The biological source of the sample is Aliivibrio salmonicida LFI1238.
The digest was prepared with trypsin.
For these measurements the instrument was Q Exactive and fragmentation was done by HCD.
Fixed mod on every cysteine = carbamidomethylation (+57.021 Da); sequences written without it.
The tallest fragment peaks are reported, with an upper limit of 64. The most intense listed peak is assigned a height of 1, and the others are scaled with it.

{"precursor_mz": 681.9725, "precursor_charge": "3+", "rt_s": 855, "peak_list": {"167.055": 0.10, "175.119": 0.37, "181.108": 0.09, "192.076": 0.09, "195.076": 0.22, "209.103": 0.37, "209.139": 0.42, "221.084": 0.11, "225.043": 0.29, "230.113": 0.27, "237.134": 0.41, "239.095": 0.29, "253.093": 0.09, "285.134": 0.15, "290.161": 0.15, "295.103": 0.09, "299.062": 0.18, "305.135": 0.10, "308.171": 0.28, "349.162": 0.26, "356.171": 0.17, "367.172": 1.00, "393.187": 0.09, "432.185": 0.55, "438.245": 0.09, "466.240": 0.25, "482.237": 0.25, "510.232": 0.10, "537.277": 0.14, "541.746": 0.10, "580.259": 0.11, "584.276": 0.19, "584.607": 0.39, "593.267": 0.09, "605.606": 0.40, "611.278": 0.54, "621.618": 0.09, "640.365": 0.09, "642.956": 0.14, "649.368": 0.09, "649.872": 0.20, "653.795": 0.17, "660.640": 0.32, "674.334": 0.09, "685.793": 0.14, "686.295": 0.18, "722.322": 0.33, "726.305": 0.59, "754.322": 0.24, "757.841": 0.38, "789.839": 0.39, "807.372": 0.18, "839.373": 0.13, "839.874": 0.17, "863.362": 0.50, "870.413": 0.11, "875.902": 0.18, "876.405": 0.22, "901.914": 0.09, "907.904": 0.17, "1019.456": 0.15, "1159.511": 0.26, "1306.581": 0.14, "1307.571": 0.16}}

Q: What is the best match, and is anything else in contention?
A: TQHVAHFGM(+15.99)GVHDEYSGR
Chance of being right: 99%

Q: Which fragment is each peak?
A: 175.12: y1; 482.24: y4; 611.28: y5; 726.31: y6; 863.36: y7; 432.19: y7^2; 1019.46: y9; 510.23: y9^2; 685.79: y12^2; 754.32: y13^2; 789.84: y14^2; 839.37: y15^2; 907.90: y16^2; 605.61: y16^3; 230.11: b2; 367.17: b3; 466.24: b4; 537.28: b5; 674.33: b6; 541.75: b10^2; 593.27: y5-H2O; 1159.51: y11-CH4SO; 1306.58: y12-CH4SO; 653.80: y12-CH4SO^2; 722.32: y13-CH4SO^2; 757.84: y14-CH4SO^2; 807.37: y15-CH4SO^2; 875.90: y16-CH4SO^2; 349.16: b3-H2O; 438.25: a4; 660.64: prec-CH4SO^3; 181.11: int(AH-CO); 209.10: int(AH); 209.14: int(HV-CO); 237.13: int(HV); 253.09: int(HD); 285.13: int(HF); 308.17: int(HVA); 356.17: int(AHF); 686.30: y12^2 M+1; 839.87: y15^2 M+1; 876.41: y16-CH4SO^2 M+1